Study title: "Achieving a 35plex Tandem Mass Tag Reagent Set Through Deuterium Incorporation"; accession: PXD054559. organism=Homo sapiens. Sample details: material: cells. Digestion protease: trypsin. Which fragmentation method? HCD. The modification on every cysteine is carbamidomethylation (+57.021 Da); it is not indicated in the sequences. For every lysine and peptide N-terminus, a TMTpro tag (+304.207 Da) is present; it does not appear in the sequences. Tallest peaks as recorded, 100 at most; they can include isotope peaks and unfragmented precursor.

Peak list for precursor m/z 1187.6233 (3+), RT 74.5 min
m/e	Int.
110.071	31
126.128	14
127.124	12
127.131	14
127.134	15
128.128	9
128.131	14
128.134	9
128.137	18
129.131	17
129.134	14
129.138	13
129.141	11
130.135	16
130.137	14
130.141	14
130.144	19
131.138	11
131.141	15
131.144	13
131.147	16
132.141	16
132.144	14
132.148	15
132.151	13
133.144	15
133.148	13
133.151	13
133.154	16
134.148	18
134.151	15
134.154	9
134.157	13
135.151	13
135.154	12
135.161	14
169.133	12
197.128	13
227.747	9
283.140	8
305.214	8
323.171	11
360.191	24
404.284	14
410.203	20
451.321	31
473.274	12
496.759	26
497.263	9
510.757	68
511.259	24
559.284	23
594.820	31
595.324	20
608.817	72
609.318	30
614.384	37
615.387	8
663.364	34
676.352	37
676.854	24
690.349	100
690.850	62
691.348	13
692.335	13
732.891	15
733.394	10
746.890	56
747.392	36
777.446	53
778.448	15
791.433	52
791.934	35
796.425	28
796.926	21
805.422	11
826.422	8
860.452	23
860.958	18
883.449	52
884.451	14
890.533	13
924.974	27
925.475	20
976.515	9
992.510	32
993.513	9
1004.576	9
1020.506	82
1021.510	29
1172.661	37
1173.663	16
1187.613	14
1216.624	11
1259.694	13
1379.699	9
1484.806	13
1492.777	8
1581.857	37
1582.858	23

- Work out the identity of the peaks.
  451.321 (y1), 614.384 (y2), 777.446 (y3), 890.533 (y4), 1004.576 (y5), 1172.661 (y7), 1259.694 (y8), 1484.806 (y10), 1581.857 (y11), 791.433 (y11 2+), 404.284 (b1), 663.364 (b4), 826.422 (b5), 883.449 (b6), 1020.506 (b7), 510.757 (b7 2+), 559.284 (b8 2+), 1216.624 (b9), 608.817 (b9 2+), 1379.699 (b10), 690.349 (b10 2+), 1492.777 (b11), 746.890 (b11 2+), 796.425 (b12 2+), 860.452 (b13 2+), 924.974 (b14 2+), 992.510 (a7), 1187.613 (parent 3+), 169.133 (PV-CO internal), 197.128 (PV internal), 283.140 (PAN internal), 323.171 (PPQ internal), 360.191 (PVY internal), 410.203 (PPQS internal), 473.274 (PVYI internal), 110.071 (immonium H), 305.214 (tag ion), 126.128 (reporter), 127.124 (reporter), 127.131 (reporter), 127.134 (reporter), 128.128 (reporter), 128.131 (reporter), 128.134 (reporter), 128.137 (reporter), 129.131 (reporter), 129.134 (reporter), 129.138 (reporter), 129.141 (reporter), 130.135 (reporter), 130.137 (reporter), 130.141 (reporter), 130.144 (reporter), 131.138 (reporter), 131.141 (reporter), 131.144 (reporter), 131.147 (reporter), 132.141 (reporter), 132.144 (reporter), 132.148 (reporter), 132.151 (reporter), 133.144 (reporter), 133.148 (reporter), 133.151 (reporter), 133.154 (reporter), 134.148 (reporter), 134.151 (reporter), 134.154 (reporter), 134.157 (reporter), 135.151 (reporter), 135.154 (reporter), 135.161 (reporter), 511.259 (b7 2+ M+1), 609.318 (b9 2+ M+1), 615.387 (y2 M+1), 690.850 (b10 2+ M+1), 691.348 (b10 2+ M+2), 747.392 (b11 2+ M+1), 778.448 (y3 M+1), 791.934 (y11 2+ M+1), 796.926 (b12 2+ M+1), 860.958 (b13 2+ M+1), 884.451 (b6 M+1), 925.475 (b14 2+ M+1), 993.513 (a7 M+1), 1021.510 (b7 M+1), 1173.663 (y7 M+1), 1582.858 (y11 M+1)

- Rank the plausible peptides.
  VSGDYGHPVYIVQEMPPQSPANIYYK, 0.99

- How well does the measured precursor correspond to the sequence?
  From the calculated m/z, 1187.6175, an error of +4.9 ppm follows.

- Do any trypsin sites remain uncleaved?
  No missed sites.